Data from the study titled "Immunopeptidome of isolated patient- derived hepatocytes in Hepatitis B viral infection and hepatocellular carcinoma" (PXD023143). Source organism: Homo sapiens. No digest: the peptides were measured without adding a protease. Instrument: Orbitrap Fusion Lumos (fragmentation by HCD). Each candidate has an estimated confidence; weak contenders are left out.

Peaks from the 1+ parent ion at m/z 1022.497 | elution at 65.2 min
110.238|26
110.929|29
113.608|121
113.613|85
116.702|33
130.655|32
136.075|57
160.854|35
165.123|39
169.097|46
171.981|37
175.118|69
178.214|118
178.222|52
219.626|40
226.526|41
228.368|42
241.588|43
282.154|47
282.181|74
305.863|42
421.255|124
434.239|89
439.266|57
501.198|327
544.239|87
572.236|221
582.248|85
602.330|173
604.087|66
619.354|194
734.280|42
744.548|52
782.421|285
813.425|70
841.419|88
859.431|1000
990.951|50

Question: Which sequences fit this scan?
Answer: (pyro)-QEYPAIRY
Confidence: confident, 99%

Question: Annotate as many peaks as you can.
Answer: 619.354 is y(5) | 782.421 is y(6) | 501.198 is b(4) | 572.236 is b(5) | 841.419 is b(7) | 602.330 is y(5)-NH3 | 544.239 is a(5) | 813.425 is a(7) | 282.181 is int(PAI) | 136.075 is immonium Y